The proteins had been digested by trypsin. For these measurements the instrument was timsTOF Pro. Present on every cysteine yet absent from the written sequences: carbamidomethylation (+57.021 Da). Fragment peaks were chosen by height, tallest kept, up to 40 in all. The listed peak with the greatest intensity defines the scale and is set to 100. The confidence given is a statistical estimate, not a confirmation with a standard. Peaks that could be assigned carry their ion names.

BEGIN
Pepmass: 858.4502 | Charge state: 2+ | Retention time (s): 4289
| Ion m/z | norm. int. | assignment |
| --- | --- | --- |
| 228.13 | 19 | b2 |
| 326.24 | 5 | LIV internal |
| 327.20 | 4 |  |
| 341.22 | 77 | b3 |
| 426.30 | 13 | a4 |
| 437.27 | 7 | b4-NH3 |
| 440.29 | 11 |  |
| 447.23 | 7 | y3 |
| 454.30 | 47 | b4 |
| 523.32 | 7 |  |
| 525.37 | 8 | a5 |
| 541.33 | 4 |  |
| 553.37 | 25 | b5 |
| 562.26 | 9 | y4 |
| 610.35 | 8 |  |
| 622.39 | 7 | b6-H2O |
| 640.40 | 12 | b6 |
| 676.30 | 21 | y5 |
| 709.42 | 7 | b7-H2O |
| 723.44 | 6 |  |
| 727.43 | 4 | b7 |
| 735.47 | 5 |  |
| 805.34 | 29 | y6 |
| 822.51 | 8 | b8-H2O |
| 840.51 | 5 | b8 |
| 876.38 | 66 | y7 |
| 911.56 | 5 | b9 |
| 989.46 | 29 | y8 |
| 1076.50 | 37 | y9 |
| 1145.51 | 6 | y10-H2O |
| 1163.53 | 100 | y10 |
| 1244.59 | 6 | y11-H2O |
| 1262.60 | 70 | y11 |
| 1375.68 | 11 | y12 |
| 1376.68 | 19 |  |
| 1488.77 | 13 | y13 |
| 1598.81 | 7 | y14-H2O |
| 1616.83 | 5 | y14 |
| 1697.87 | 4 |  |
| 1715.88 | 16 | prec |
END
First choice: VQLIVSSIAENDNWK, probability 99%
Theoretical neutral mass: 1714.8890 Da | Explained intensity: 91% | Observed mass: 1714.886 Da | Order taken from the database: N13-K15